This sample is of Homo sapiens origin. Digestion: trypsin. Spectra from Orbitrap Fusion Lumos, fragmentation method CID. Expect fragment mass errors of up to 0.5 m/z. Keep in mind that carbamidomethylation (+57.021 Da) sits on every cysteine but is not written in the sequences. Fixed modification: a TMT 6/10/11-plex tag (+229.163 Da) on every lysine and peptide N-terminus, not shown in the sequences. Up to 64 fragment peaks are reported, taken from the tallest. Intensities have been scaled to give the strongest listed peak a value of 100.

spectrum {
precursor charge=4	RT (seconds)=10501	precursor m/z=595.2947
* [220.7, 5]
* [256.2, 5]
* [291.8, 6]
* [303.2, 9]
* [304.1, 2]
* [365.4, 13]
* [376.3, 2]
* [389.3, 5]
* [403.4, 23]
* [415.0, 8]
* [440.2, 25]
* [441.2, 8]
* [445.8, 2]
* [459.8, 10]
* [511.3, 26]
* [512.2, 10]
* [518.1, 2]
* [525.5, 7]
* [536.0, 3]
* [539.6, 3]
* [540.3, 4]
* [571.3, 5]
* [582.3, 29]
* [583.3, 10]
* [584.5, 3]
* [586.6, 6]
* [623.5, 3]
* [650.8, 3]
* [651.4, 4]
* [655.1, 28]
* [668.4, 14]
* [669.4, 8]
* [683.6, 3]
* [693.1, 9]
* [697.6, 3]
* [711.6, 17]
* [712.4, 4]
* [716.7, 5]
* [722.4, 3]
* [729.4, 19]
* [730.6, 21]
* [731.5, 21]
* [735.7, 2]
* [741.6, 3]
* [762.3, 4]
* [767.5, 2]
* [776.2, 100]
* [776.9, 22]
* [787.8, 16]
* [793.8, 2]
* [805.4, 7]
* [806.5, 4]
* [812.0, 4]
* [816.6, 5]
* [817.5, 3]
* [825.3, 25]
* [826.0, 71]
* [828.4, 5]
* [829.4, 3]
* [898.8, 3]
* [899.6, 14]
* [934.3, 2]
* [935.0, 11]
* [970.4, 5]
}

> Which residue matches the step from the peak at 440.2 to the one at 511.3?
Between the peaks lies a gap of 71.1, matching alanine (A), for which the residue mass is 71.0.

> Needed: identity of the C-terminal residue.
Arginine, symbol R.

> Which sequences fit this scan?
{"YFQHLCDDLEVFAAHAGR": "almost certain, 99%"}

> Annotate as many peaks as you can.
mz,ion
776.2,b10++
582.3,y6+
655.1,b8++
511.3,y5+
825.3,b11++
440.2,y4+
403.4,b4++
730.6,y13++
729.4,y7+
711.6,b9++
787.8,y14++
668.4,b3+
365.4,y7++ or a1+
512.2,y5+ isotope
583.3,y6+ isotope
459.8,b5++
303.2,y3+
693.1,b15+++
415.0,y8++
441.2,y4+ isotope
805.4,b4+
828.4,y8+
806.5,b4+ isotope
540.3,b2+
712.4,y7-NH3+
650.8,y12++
829.4,y8+ isotope

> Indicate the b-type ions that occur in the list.
b2, b3, b4, b5, b8, b9, b10, b11 and b15.

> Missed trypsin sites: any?
No missed sites.

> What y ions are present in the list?
y3, y4, y5, y6, y7, y8, y12, y13 and y14.

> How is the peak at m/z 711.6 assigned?
The m/z 711.6 peak is b9++, meaning the first 9 residues (YFQHLCDDL), charge 2+.